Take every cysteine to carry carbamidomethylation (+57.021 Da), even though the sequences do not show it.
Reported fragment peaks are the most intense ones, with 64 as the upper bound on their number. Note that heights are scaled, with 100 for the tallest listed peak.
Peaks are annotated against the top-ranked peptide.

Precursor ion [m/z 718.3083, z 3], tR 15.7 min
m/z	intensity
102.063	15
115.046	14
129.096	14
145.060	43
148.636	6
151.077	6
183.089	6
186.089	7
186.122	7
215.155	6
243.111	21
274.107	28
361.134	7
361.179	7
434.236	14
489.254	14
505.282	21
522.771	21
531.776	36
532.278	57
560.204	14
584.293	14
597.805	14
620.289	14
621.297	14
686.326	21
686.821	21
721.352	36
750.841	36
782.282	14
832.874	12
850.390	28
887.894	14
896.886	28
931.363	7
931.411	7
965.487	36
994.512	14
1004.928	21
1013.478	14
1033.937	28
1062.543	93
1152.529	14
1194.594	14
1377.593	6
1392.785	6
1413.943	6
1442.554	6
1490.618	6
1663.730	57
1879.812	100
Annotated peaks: 434.236: y4, 505.282: y5, 620.289: y6, 721.352: y7, 361.179: y7 2+, 850.390: y8, 686.326: y12 2+, 750.841: y13 2+, 1663.730: y14, 896.886: y15 2+, 1879.812: y16, 1004.928: y17 2+, 145.060: b2, 274.107: b3, 361.134: b4, 782.282: b7, 1152.529: y10-NH3, 887.894: y15-H2O 2+, 931.411: y16-H2O 2+
Suggested sequence: SGESEYEMARYETDATASR (secure, 99%)
Elemental formula: C87H133N25O37S
Theoretical neutral mass: 2151.9015 Da
Precursor error: +0.7 ppm
Intensity explained: 48%
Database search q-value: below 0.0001
Precursor neutral mass: 2151.903 Da
Order not shown by the fragments: S1-G2, M8-Y11, T16-R19

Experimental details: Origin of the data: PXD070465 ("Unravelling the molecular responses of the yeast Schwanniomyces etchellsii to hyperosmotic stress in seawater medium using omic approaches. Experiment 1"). Recorded for this sample: organism: Schwanniomyces etchellsii; strain: CECT 11406; material: yeast cells. Protease: trypsin. The data come from TripleTOF 6600+.